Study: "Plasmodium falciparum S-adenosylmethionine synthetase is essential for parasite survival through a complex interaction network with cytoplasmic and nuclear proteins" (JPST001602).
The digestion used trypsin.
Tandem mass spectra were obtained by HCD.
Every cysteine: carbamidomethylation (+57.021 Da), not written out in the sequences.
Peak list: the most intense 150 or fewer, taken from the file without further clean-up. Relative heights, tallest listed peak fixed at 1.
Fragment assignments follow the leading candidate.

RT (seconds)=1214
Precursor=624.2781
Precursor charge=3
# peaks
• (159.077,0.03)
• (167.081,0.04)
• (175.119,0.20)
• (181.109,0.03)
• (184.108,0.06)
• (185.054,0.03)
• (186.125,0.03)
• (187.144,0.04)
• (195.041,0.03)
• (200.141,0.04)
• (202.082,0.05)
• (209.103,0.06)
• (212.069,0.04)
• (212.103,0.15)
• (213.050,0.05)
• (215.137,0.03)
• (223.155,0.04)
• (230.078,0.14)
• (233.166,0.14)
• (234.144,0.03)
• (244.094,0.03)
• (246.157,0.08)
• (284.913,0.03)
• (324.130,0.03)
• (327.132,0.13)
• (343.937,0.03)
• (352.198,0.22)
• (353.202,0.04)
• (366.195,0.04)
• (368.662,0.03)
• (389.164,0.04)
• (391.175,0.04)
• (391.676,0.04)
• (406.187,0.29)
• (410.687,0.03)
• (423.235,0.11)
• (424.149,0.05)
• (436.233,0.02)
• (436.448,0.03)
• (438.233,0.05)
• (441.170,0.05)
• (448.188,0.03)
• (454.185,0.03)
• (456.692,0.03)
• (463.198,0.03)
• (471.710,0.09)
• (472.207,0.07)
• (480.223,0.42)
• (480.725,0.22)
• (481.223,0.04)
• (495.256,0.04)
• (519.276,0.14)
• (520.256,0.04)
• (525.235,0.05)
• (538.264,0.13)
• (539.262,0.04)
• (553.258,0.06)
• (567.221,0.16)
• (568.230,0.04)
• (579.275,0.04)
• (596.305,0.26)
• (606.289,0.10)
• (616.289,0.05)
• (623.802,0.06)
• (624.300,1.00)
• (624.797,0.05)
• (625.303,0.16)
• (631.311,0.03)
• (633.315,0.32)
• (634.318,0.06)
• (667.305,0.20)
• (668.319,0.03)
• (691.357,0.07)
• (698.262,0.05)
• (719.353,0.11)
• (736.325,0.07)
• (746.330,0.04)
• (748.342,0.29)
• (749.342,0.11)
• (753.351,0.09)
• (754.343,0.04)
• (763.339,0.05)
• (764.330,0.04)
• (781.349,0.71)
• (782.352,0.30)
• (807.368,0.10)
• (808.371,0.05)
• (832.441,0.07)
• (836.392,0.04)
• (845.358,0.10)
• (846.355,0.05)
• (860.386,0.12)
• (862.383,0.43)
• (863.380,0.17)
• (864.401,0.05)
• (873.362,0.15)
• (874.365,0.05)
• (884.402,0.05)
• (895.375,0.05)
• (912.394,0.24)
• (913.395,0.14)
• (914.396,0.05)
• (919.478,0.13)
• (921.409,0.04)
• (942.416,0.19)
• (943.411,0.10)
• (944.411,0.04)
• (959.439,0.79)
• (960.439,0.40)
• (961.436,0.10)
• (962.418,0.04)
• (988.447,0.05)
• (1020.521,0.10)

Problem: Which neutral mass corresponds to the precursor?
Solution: Taking the proton mass 1.00728 off the m/z and then multiplying by 3 gives 1869.812 Da.

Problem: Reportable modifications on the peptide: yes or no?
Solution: Negative.

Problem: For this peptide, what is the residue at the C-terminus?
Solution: It is arginine (R).

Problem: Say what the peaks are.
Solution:
175.12,y1
181.11,internal HA-CO
184.11,internal PN-CO
187.14,a2
202.08,internal ND-CO
209.10,internal HA
212.10,internal PN
215.14,b2
230.08,internal ND
244.09,internal EN
246.16,y2
324.13,internal HAD
327.13,internal PND
352.20,b3
353.20,b3 13C
389.16,y3-NH3
391.18,b7++
406.19,y3
423.24,b4
441.17,internal PNDN
448.19,b8-NH3++
471.71,y8-NH3++
472.21,y8-NH3++ 13C
480.22,y8++
480.73,y8++ 13C
481.22,y8++ 13C2
519.28,y4
520.26,b5-H2O
538.26,b5
539.26,b5 13C
616.29,y5-NH3
633.32,y5
634.32,y5 13C
667.31,b6
748.34,y6
749.34,y6 13C
753.35,a7
763.34,b7-H2O
764.33,b7-NH3
781.35,b7
782.35,b7 13C
845.36,y7-NH3
846.36,y7-NH3 13C
862.38,y7
863.38,y7 13C
912.39,b8
913.40,b8 13C
914.40,b8 13C2
942.42,y8-NH3
943.41,y8-NH3 13C
944.41,y8-NH3 13C2
959.44,y8
960.44,y8 13C
961.44,y8 13C2

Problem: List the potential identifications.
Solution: TLHADENMPNDNICAR, probability 99%

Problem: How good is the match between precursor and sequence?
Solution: Taking 624.2772 as the calculated m/z, the error equals +1.4 ppm.

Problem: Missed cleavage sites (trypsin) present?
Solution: It has none.

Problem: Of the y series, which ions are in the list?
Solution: y1, y2, y3, y4, y5, y6, y7 and y8.

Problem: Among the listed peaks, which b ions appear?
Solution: b2, b3, b4, b5, b6, b7 and b8.